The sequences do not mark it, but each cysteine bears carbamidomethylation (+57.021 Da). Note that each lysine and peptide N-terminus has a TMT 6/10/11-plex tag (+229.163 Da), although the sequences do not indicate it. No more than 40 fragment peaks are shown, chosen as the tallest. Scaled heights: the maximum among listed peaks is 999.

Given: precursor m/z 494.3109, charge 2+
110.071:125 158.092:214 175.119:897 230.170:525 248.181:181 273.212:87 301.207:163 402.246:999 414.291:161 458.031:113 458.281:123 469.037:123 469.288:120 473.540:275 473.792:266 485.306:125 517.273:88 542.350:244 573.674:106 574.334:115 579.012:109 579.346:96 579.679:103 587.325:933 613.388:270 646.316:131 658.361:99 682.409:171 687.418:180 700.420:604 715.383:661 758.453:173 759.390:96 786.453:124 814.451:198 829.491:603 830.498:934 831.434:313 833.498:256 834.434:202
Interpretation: AIQASIR (weak, 50%); else ALQASLR (weak, 50%)
Fragment ions under the best match: y1+ at 175.119 | b5+ at 700.420 | cleaved tag at 230.170 | b4+ at 613.388 | b3+ at 542.350 | y1-NH3+ at 158.092 | y6+ at 687.418 | b5-H2O+ at 682.409 | b1+ at 301.207 | b2+ at 414.291 | precursor-H2O++ at 485.306 | y5+ at 574.334 | a1+ at 273.212

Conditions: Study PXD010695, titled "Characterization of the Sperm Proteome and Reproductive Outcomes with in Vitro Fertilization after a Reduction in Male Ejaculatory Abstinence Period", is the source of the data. Origin (species): Homo sapiens. Sample conditions: material: sperm from semen; clinical group: normal. Digestion enzyme: trypsin. The spectra come from Orbitrap Fusion, and fragmentation was by HCD.